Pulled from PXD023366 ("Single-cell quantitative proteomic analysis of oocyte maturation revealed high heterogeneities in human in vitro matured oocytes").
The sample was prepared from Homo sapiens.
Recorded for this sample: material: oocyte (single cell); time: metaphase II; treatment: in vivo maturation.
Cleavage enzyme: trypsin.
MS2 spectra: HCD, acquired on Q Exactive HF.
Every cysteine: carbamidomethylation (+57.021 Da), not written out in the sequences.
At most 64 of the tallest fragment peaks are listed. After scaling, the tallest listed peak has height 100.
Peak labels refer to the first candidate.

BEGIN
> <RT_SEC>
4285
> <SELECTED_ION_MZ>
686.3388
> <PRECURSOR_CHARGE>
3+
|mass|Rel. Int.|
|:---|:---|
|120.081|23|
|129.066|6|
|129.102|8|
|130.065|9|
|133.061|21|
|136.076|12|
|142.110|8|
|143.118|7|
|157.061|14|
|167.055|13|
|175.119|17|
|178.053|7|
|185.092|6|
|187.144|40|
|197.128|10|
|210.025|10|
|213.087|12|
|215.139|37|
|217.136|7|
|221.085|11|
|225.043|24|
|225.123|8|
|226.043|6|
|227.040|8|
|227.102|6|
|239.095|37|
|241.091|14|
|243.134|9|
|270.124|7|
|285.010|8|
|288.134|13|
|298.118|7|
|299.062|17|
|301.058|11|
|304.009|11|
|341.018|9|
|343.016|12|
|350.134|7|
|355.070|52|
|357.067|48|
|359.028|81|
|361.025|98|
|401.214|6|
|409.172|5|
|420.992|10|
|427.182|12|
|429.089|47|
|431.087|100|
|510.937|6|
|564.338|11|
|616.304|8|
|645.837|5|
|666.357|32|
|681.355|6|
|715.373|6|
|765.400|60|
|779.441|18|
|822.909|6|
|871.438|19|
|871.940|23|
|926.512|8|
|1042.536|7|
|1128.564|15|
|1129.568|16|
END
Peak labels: y1 = 175.119, y3 = 401.214, y5 = 616.304, y6 = 715.373, y11²⁺ = 645.837, y12²⁺ = 681.355, y14²⁺ = 765.400, y15²⁺ = 822.909, y16²⁺ = 871.438, b2-H2O = 298.118, a2 = 288.134, y16²⁺ isotope = 871.940
Best match: EWPDPAAPITEIVSQPER, carrying a sodium ion in place of a proton (+21.982 Da) at an undetermined site
Match confidence: 0.40
Measured neutral mass: 2055.995 Da